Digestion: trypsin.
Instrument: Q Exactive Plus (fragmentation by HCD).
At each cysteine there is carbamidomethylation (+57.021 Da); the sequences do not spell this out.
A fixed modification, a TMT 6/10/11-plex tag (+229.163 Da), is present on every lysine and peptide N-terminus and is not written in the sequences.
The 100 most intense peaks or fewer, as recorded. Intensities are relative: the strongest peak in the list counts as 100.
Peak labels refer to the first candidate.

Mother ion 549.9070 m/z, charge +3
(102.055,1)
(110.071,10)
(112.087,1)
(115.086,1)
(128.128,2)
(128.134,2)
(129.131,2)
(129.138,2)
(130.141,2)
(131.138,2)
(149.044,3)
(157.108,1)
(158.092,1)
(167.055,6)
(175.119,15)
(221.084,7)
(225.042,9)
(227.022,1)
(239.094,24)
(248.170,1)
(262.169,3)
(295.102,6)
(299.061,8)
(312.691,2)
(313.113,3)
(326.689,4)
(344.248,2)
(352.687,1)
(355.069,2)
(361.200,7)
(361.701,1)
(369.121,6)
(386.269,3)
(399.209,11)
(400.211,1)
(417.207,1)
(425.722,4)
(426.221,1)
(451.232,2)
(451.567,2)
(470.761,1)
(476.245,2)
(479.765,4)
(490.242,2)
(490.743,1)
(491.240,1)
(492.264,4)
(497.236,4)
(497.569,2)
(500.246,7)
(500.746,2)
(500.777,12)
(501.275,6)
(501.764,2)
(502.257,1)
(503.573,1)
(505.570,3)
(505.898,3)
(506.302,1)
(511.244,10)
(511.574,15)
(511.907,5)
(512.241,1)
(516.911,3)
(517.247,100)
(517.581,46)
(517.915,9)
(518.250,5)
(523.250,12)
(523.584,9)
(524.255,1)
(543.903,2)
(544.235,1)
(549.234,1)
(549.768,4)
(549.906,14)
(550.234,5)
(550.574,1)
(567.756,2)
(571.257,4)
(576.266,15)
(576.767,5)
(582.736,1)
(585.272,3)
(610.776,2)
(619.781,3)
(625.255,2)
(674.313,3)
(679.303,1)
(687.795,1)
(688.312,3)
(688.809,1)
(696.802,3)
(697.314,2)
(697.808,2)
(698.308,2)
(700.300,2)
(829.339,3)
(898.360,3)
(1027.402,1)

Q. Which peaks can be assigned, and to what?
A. 175.12: y1 +R; 399.21: y3 +SH; 571.26: y5 +GD; 700.30: y6 +E; 829.34: y7 +E; 386.27: b1 +R; 262.17: b2++ +H; 326.69: b3++ +E; 625.26: b8++; 157.11: y1-H2O; 158.09: y1-NH3; 898.36: y8-H3PO4; 1027.40: y9-H3PO4; 582.74: y10-H3PO4++; 506.30: b2-NH3; 361.20: b4-H3PO4++; 425.72: b5-H3PO4++; 490.24: b6-H3PO4++; 576.27: b8-H3PO4++; 619.78: b9-H3PO4++; 688.31: b10-H3PO4++; 517.25: p-H3PO4+++; 543.90: p-H2O+++; 549.91: p+++; 102.06: imm(E); 110.07: imm(H); 112.09: imm(R-NH3); 128.13: reporter ion; 128.13: reporter ion; 129.13: reporter ion; 129.14: reporter ion; 130.14: reporter ion; 131.14: reporter ion; 361.70: b4-H3PO4++ isotope; 400.21: y3 isotope; 426.22: b5-H3PO4++ isotope; 490.74: b6-H3PO4++ isotope; 491.24: b6-H3PO4++ 2nd isotope; 517.58: p-H3PO4+++ isotope; 517.92: p-H3PO4+++ 2nd isotope; 518.25: p-H3PO4+++ 3rd isotope; 544.24: p-H2O+++ isotope; 576.77: b8-H3PO4++ isotope; 688.81: b10-H3PO4++ isotope

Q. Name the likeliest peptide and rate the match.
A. RHES(ph)EEGDSHR
Conf.: secure, 99%
Competing matches: none found

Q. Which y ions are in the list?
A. y1, y3, y5, y6 and y7.

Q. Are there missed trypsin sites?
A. Yes: after R1 (1 in all).

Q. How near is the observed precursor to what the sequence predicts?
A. The error is -0.6 ppm, given a calculated m/z of 549.9073.

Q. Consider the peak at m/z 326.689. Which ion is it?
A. m/z 326.689 is assigned as b3++, that is, the first 3 residues (RHE), charge 2+.